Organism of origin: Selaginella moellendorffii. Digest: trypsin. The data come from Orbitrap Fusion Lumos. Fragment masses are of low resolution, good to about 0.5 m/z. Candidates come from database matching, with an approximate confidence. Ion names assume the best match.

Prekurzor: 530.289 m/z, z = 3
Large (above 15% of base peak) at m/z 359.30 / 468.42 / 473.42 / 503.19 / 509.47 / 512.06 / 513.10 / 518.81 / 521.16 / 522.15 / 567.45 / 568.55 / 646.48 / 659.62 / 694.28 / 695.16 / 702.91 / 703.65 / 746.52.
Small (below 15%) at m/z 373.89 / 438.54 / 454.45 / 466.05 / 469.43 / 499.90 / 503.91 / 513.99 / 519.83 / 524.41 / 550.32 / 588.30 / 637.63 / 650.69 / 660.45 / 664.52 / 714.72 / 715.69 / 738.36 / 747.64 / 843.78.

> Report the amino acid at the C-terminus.
Arginine, symbol R.

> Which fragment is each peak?
359.30 is y3; 373.89 is y6^2; 438.54 is y7^2; 466.05 is b9^2; 468.42 is b5; 473.42 is y4; 512.06 is y8^2; 524.41 is precursor-H2O^3; 567.45 is b6; 568.55 is b6 isotope; 637.63 is y11-H2O^2; 646.48 is y11^2; 650.69 is b12-H2O^2; 659.62 is b12^2 or y5; 702.91 is y12^2; 714.72 is b7; 746.52 is y6; 747.64 is y6 isotope; 843.78 is b8

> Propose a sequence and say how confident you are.
LAIVAVFESWNSPR
ID confidence: confident

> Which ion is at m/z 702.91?
Identity of m/z 702.91: y12^2 - the last 12 residues (IVAVFESWNSPR), charge 2+.

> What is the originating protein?
Pyruvate, phosphate dikinase (SELMODRAFT_230748, D8R4T7), residues 228 to 241 (other genes whose proteins hold it: 1).